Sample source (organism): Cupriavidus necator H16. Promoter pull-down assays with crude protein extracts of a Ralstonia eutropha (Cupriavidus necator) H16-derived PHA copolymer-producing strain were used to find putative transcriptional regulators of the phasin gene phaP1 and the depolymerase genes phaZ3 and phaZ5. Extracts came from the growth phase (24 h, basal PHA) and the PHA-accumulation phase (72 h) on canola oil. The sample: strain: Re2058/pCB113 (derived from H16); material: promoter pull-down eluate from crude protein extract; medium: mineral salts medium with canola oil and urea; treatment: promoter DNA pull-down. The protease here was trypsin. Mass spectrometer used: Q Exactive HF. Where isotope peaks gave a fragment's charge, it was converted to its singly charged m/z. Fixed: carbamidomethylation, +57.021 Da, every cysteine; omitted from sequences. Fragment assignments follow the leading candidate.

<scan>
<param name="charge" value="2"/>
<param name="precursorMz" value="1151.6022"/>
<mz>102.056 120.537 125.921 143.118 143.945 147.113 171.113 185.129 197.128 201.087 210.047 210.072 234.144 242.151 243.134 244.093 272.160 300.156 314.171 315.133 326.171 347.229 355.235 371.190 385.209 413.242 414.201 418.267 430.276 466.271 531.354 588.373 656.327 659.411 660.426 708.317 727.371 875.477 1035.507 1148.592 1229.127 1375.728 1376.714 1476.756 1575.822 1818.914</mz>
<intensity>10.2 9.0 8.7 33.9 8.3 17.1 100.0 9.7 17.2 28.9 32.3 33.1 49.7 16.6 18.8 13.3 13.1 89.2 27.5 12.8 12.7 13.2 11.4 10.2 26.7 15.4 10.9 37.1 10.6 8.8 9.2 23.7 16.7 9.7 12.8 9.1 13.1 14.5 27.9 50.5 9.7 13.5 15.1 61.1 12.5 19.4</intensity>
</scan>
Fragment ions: 102.056 -> imm E, 143.118 -> a(2), 147.113 -> y(1), 171.113 -> b(2), 185.129 -> int LA, 201.087 -> int AE, 234.144 -> y(2), 242.151 -> int LAG, 243.134 -> int EL, 244.093 -> int AGD, 272.160 -> a(3), 300.156 -> b(3), 314.171 -> int AEL, 315.133 -> int AGDA, 347.229 -> y(3), 355.235 -> int GLAL, 385.209 -> int AELA, 413.242 -> b(4), 418.267 -> y(4), 466.271 -> b(5)-H2O, 531.354 -> y(5), 588.373 -> y(6), 656.327 -> b(7), 659.411 -> y(7), 727.371 -> b(8), 875.477 -> y(9), 1035.507 -> y(10), 1148.592 -> y(11), 1375.728 -> y(13), 1476.756 -> y(14), 1575.822 -> y(15), 1818.914 -> y(18)
Assignment: VAELAGDAVTNIICSEAGLALSK (99%)
Theoretical neutral mass: 2301.1886 Da; Share of listed intensity explained: 81%; Taxon: Cupriavidus necator; Observed mass: 2301.190 Da